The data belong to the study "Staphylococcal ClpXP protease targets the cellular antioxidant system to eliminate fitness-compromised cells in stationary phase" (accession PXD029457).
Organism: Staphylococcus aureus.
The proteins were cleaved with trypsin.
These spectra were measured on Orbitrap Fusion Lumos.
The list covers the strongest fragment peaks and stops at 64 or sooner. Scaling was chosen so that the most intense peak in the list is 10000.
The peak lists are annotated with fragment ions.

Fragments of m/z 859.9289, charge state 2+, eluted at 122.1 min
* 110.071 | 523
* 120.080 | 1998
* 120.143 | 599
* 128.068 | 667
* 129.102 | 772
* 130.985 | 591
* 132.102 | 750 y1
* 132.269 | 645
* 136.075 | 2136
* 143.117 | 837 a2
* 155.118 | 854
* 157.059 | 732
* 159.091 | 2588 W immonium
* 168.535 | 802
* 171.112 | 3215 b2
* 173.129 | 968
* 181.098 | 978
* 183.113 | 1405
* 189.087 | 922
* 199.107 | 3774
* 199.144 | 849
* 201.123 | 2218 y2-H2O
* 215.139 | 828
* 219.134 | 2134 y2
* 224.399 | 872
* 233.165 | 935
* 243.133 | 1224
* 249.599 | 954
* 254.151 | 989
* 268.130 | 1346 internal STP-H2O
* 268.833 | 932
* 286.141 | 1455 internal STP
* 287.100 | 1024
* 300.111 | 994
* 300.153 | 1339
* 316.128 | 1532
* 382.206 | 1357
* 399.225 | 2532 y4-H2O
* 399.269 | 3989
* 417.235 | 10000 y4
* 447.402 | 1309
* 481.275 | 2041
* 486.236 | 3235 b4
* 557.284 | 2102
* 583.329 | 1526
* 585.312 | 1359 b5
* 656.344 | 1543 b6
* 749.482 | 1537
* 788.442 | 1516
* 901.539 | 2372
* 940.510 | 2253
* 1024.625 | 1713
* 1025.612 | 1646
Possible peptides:
  VAWEVALESESTPTSL, probability 0.90
Bonds covered: 7 of 15
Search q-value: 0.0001
Protein match: Transketolase (tkt, P66962)
Position in protein: 500-515
Species: Staphylococcus aureus
Precursor neutral mass: 1717.843 Da
Cleavage: one end was not made by the enzyme
Residues the ladder does not order: V1-A2, W3-E4, L7-T12, P13-T14